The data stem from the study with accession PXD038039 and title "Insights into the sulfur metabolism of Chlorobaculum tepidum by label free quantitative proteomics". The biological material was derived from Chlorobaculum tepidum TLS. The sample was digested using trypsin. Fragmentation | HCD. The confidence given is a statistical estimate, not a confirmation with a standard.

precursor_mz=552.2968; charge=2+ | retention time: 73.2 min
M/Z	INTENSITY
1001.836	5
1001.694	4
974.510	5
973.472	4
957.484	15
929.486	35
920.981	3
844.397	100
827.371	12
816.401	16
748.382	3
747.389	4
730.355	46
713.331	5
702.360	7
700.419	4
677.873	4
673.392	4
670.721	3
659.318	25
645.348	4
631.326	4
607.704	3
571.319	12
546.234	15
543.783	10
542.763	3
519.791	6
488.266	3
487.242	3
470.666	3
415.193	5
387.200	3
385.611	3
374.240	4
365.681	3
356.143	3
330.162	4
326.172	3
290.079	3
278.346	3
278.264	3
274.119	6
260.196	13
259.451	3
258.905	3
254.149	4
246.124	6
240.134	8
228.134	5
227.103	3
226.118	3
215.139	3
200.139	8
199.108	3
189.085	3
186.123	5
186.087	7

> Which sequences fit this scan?
REEMLANIK [99%]

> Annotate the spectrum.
{"AN internal": 186.087, "NI-CO internal": 200.139, "NI internal": 228.134, "y2": 260.196, "b5²⁺": 330.162, "b6²⁺": 365.681, "y3": 374.240, "a3": 387.200, "b3": 415.193, "precursor-NH3²⁺": 543.783, "b4": 546.234, "a5": 631.326, "b5": 659.318, "a6": 702.360, "b6-NH3": 713.331, "b6": 730.355, "a7": 816.401, "b7-NH3": 827.371, "b7": 844.397, "a8": 929.486, "b8": 957.484}

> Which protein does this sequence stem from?
30S ribosomal protein S1 (rpsA, Q8KFN4), residues 173 to 181.

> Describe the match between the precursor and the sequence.
With a calculated m/z of 552.2975, the error comes to -1.3 ppm.

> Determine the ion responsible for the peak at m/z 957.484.
The peak at m/z 957.484 belongs to b8, i.e. the first 8 residues (REEMLANI), charge 1+.

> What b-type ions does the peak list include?
b3, b4, b5, b6, b7 and b8.